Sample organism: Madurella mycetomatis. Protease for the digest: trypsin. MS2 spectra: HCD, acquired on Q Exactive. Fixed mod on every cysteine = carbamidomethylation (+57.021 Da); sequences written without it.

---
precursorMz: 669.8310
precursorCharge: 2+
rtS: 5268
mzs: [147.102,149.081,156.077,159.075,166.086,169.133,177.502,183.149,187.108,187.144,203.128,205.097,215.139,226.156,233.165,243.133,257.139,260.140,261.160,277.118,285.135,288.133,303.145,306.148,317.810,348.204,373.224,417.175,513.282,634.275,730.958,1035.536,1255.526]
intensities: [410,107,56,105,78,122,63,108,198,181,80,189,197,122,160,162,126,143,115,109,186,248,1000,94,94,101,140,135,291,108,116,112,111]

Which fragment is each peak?
y1: 166.09
b2: 205.10
y2-18: 285.14
b3-18: 288.13
y2: 303.15
int PIH: 348.20
y4: 513.28

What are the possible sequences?
FGTIEFMPIHF - 99%

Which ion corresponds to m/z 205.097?
It is b2 at m/z 205.097: the first 2 residues (FG), charge 1+.

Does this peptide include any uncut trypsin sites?
Missed sites: 0.